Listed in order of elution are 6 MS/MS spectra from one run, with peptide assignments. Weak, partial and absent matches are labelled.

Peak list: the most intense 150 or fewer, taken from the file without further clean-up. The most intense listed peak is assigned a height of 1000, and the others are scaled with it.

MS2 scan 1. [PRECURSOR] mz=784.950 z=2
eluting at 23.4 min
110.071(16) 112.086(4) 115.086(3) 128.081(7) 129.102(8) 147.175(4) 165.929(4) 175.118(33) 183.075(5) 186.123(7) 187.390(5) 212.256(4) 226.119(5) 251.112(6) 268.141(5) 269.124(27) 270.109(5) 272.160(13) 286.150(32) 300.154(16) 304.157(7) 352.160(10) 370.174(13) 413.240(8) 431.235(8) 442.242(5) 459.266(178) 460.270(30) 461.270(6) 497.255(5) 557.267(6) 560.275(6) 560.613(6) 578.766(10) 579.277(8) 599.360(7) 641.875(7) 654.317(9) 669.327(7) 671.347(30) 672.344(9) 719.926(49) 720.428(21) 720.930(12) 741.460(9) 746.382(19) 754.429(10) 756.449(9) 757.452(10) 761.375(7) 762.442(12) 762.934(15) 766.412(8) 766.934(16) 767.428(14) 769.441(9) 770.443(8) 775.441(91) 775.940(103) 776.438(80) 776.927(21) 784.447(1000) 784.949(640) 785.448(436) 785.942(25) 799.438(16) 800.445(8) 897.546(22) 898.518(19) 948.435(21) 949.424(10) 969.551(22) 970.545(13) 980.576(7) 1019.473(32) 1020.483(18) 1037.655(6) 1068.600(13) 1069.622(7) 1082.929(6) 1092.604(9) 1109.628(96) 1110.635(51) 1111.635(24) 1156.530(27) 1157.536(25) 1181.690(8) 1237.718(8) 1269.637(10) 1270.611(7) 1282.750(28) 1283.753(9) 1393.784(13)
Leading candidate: ERTLVAVKPDGVQR at M+1 (0.99)
Intensity explained: 85%
Peak assignments: 175.118 = y1 | 459.266 = y4 | 671.347 = y6 | 799.438 = y7 | 898.518 = y8 | 969.551 = y9 | 1068.600 = y10 | 1181.690 = y11 | 1282.750 = y12 | 641.875 = y12^2 | 719.926 = y13^2 | 286.150 = b2 | 599.360 = b5 | 769.441 = b7 | 897.546 = b8 | 1109.628 = b10 | 1393.784 = b13 | 442.242 = y4-17 | 557.267 = y5-17 | 654.317 = y6-17 | 268.141 = b2-18 | 269.124 = b2-17 | 370.174 = b3-17 | 1092.604 = b10-17 | 741.460 = a7 | 775.441 = p-18^2 | 775.940 = p-17^2 | 784.447 = p^2 | 270.109 = int(PDG) | 112.086 = immonium R-17 | 460.270 = y4 iso1 | 461.270 = y4 iso2 | 720.428 = y13^2 iso1 | 720.930 = y13^2 iso2 | 770.443 = b7 iso1 | 776.438 = p-17^2 iso1 | 784.949 = p^2 iso1 | 785.448 = p^2 iso2 | 800.445 = y7 iso1 | 1110.635 = b10 iso1 | 1111.635 = b10 iso2 | 1283.753 = y12 iso1

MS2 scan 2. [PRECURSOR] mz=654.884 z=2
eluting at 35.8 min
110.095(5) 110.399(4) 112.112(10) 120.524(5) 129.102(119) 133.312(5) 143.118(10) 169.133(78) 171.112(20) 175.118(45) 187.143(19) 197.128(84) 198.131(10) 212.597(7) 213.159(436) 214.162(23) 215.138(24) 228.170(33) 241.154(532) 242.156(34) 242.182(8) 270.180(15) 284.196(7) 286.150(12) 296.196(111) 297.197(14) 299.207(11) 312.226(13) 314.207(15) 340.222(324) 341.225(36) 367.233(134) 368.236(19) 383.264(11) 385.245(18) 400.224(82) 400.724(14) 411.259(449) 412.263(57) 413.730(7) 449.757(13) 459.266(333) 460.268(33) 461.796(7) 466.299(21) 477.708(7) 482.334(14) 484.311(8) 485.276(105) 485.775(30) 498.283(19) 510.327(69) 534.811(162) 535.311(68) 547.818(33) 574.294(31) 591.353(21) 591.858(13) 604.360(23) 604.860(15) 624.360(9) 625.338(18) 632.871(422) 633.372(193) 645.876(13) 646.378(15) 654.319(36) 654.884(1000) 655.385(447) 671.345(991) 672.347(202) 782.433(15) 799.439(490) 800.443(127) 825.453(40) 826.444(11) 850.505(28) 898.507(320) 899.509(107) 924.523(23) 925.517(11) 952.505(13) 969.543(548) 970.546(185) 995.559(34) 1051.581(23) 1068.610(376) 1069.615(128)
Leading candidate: (+26.02)-TLVAVKPDGVQR (0.75)
Peak assignments: 175.118 = y1 | 459.266 = y4 | 574.294 = y5 | 671.345 = y6 | 799.439 = y7 | 400.224 = y7^2 | 898.507 = y8 | 449.757 = y8^2 | 969.543 = y9 | 485.276 = y9^2 | 1068.610 = y10 | 534.811 = y10^2 | 591.353 = y11^2 | 241.154 = b2 | 340.222 = b3 | 411.259 = b4 | 510.327 = b5 | 850.505 = b8 | 286.150 = y2-17 | 1051.581 = y10-17 | 213.159 = a2 | 312.226 = a3 | 383.264 = a4 | 482.334 = a5 | 645.876 = p-18^2 | 654.884 = p^2 | 143.118 = int(VA-28) | 171.112 = int(VA) | 228.170 = int(VK) | 270.180 = int(VAV) | 284.196 = int(LVA) | 299.207 = int(AVK) | 214.162 = a2 iso1 | 242.156 = b2 iso1 | 341.225 = b3 iso1 | 400.724 = y7^2 iso1 | 412.263 = b4 iso1 | 460.268 = y4 iso1 | 485.775 = y9^2 iso1 | 535.311 = y10^2 iso1 | 591.858 = y11^2 iso1 | 646.378 = p-18^2 iso1 | 655.385 = p^2 iso1 | 672.347 = y6 iso1 | 800.443 = y7 iso1 | 899.509 = y8 iso1 | 970.546 = y9 iso1 | 1069.615 = y10 iso1

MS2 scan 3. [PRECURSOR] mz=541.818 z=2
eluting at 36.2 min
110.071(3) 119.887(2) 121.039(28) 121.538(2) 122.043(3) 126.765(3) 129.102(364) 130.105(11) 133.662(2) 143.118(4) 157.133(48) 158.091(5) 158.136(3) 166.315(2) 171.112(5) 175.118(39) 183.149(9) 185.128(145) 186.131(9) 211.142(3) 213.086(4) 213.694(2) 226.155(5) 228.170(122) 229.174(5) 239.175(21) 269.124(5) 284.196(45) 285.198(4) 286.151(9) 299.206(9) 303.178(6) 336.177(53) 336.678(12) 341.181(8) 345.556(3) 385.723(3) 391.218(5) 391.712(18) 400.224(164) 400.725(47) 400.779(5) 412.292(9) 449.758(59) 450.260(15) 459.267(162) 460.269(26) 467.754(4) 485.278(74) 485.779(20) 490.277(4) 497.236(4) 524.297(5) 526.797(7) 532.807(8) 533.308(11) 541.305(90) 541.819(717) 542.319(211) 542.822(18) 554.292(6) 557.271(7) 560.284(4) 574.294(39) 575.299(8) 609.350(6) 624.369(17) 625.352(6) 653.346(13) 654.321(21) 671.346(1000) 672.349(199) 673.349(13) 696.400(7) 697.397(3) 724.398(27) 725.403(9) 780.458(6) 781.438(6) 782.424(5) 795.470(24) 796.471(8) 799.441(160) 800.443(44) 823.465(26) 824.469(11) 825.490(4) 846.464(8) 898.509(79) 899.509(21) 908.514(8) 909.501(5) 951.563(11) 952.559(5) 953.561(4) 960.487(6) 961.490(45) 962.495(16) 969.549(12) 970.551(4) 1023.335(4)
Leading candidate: LAVKPDGVQR (0.99)
Intensity explained: 81%
Peak assignments: 175.118 = y1 | 303.178 = y2 | 459.267 = y4 | 574.294 = y5 | 671.346 = y6 | 336.177 = y6^2 | 799.441 = y7 | 400.224 = y7^2 | 898.509 = y8 | 449.758 = y8^2 | 969.549 = y9 | 485.278 = y9^2 | 185.128 = b2 | 284.196 = b3 | 412.292 = b4 | 624.369 = b6 | 780.458 = b8 | 908.514 = b9 | 158.091 = y1-17 | 286.151 = y2-17 | 557.271 = y5-17 | 654.321 = y6-17 | 781.438 = y7-18 | 391.218 = y7-18^2 | 391.712 = y7-17^2 | 157.133 = a2 | 533.308 = p-17^2 | 541.819 = p^2 | 143.118 = int(AV-28) | 171.112 = int(AV) | 213.086 = int(PD) | 226.155 = int(KP) | 228.170 = int(VK) | 299.206 = int(AVK) | 341.181 = int(KPD) | 497.236 = int(PDGVQ) | 158.136 = a2 iso1 | 186.131 = b2 iso1 | 229.174 = int(VK) iso1 | 285.198 = b3 iso1 | 336.678 = y6^2 iso1 | 400.725 = y7^2 iso1 | 450.260 = y8^2 iso1 | 460.269 = y4 iso1 | 485.779 = y9^2 iso1 | 542.319 = p^2 iso1 | 542.822 = p^2 iso2 | 575.299 = y5 iso1 | 672.349 = y6 iso1 | 673.349 = y6 iso2 | 800.443 = y7 iso1 | 899.509 = y8 iso1 | 970.551 = y9 iso1

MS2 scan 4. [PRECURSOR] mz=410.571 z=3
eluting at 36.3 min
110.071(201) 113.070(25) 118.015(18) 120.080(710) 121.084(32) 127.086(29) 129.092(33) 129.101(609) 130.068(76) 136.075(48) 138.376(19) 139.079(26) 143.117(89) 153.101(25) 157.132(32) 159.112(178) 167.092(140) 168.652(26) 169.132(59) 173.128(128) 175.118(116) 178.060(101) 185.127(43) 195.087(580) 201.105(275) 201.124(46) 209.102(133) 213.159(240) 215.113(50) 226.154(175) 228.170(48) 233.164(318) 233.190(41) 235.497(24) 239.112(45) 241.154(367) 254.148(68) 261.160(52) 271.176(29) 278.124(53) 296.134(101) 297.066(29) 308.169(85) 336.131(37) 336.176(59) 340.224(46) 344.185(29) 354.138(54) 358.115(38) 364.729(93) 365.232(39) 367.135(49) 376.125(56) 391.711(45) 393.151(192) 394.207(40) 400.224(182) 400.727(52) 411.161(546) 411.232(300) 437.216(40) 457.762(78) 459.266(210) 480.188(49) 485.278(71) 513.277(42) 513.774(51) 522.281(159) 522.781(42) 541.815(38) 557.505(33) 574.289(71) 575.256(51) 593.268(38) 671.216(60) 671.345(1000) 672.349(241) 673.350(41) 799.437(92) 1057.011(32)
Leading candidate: FLAVKPDGVQR (0.99)
Intensity explained: 34%
Peak assignments: 175.118 = y1 | 459.266 = y4 | 574.289 = y5 | 671.345 = y6 | 336.176 = y6^2 | 799.437 = y7 | 400.224 = y7^2 | 485.278 = y9^2 | 541.815 = y10^2 | 261.160 = b2 | 391.711 = y7-17^2 | 271.176 = b5-18^2 | 233.164 = a2 | 120.080 = immonium F | 121.084 = immonium F iso1 | 400.727 = y7^2 iso1 | 672.349 = y6 iso1 | 673.350 = y6 iso2

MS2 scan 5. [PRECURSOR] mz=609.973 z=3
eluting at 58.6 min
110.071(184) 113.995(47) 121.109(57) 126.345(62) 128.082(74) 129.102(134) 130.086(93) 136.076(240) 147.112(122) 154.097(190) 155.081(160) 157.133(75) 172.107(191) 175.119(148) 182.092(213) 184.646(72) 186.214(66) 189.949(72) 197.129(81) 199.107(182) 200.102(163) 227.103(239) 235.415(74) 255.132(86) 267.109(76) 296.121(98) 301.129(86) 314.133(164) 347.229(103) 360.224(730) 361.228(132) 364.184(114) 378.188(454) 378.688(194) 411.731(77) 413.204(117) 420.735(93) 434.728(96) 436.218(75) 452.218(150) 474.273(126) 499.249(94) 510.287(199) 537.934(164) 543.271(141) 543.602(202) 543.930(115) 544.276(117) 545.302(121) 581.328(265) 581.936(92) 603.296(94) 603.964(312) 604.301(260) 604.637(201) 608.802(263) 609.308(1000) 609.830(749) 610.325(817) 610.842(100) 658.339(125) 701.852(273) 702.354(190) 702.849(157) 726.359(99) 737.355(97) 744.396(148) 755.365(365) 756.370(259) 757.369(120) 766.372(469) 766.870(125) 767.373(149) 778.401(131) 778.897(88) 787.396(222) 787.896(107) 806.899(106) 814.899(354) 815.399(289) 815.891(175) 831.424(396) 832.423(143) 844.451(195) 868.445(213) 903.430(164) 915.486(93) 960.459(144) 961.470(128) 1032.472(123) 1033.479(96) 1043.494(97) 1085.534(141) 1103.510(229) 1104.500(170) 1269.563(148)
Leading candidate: (+26.02)-IDTRNELESYAYSLK (0.85)
Intensity explained: 31%
Peak assignments: 147.112 = y1 | 347.229 = y3 | 510.287 = y4 | 581.328 = y5 | 744.396 = y6 | 831.424 = y7 | 960.459 = y8 | 787.396 = y13^2 | 255.132 = b2 | 755.365 = b6 | 378.188 = b6^2 | 868.445 = b7 | 434.728 = b7^2 | 499.249 = b8^2 | 129.102 = y1-18 | 130.086 = y1-17 | 364.184 = y6-17^2 | 778.401 = y13-18^2 | 737.355 = b6-18 | 603.964 = p-18^3 | 136.076 = immonium Y | 378.688 = b6^2 iso1 | 604.301 = p-18^3 iso1 | 604.637 = p-18^3 iso2 | 756.370 = b6 iso1 | 757.369 = b6 iso2 | 778.897 = y13-18^2 iso1 | 787.896 = y13^2 iso1 | 832.423 = y7 iso1 | 961.470 = y8 iso1

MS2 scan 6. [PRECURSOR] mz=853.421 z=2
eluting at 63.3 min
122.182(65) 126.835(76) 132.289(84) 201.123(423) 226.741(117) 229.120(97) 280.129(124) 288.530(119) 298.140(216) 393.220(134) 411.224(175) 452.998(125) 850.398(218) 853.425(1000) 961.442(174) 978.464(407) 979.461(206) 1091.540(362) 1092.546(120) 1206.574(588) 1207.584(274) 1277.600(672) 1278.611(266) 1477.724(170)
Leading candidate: EVSLADLQNDEVAFR (0.99)
Intensity explained: 72%
Peak assignments: 393.220 = y3 | 850.398 = y7 | 978.464 = y8 | 1091.540 = y9 | 1206.574 = y10 | 1277.600 = y11 | 1477.724 = y13 | 229.120 = b2 | 961.442 = y8-17 | 298.140 = b3-18 | 411.224 = b4-18 | 201.123 = a2 | 979.461 = y8 iso1 | 1092.546 = y9 iso1 | 1207.584 = y10 iso1 | 1278.611 = y11 iso1

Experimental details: Taxonomy: Homo sapiens. Sample details: strain: HEK293T; material: cells; treatment: bait: NME4. Digestion: trypsin. The peptide ions were fragmented by HCD; the mass spectrometer was Q Exactive HF.